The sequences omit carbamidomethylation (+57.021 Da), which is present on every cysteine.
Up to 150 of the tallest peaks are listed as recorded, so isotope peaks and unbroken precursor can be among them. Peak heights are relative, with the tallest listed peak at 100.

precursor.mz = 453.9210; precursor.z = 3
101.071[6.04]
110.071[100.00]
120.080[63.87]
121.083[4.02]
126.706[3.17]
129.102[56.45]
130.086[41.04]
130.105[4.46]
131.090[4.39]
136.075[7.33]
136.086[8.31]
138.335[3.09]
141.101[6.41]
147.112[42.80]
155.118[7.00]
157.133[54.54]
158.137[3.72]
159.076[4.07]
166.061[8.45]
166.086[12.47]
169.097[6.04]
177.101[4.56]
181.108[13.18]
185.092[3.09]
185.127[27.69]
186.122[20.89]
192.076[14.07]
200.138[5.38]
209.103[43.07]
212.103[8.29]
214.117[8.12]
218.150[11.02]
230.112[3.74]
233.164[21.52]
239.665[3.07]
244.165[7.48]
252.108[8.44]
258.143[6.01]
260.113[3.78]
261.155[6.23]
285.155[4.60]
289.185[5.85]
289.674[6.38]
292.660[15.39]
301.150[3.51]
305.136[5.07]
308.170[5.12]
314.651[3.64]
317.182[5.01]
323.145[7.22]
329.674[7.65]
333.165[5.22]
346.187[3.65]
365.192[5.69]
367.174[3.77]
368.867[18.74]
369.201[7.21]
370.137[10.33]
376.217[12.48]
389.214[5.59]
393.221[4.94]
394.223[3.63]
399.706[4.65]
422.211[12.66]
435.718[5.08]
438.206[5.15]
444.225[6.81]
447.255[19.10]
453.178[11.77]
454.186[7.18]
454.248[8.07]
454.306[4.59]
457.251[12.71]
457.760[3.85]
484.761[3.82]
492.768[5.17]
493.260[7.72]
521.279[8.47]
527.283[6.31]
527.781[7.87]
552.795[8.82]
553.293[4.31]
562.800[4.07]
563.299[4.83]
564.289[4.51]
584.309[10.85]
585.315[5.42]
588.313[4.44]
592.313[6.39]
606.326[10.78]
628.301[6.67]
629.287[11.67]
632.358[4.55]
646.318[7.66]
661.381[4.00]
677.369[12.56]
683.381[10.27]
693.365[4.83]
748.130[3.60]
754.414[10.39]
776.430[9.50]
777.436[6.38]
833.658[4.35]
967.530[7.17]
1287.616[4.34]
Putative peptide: ALAHNVAVHASAAK
Estimated probability: 99%
Not ruled out: none close
Chemical formula: C59H98N20O17 | Error: -0.5 ppm | Intensity explained: 64% | Cleavages seen: 11 of 13 | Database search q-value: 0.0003 | Protein: Catalase (DASC09_027350, A0AAV5QK99) | Protein positions: 445-458
Ion assignments:
mz,ion
110.071,immonium H
129.102,y1-H2O
130.086,y1-NH3
130.105,y1-H2O+i
131.090,y1-NH3+i
147.112,y1
157.133,a2
158.137,a2+i
159.076,int AS
181.108,int AH-CO
185.127,b2
186.122,int NV-CO
200.138,y2-H2O
209.103,int AH
212.103,int ASA-H2O
214.117,int NV
218.150,y2
230.112,int ASA
252.108,int HN
285.155,int NVA
289.185,y3
292.660,y6^2
301.150,int ASAA
308.170,int AVH
323.145,int AHN
368.867,y11^3
369.201,y11^3+i
376.217,y4
393.221,b4
422.211,int AHNV
447.255,y5
457.251,b9^2
492.768,b10^2
527.283,b11-H2O^2
527.781,b11-H2O^2+i
552.795,y11^2
553.293,y11^2+i
562.800,b12-H2O^2
563.299,b12-H2O^2+i
584.309,y6
585.315,y6+i
588.313,y12^2
606.326,b6
677.369,b7
683.381,y7
754.414,y8
776.430,b8
777.436,b8+i
967.530,y10

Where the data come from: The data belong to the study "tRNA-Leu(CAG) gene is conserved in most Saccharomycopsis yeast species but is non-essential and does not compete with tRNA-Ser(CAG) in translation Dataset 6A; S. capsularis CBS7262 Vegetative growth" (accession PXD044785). organism=Saccharomycopsis capsularis. The sample: strain: CBS7262; material: cells; time: vegetative growth, 3 days; medium: YPD agar. Protease: trypsin. How were the spectra acquired? On Q Exactive, using HCD.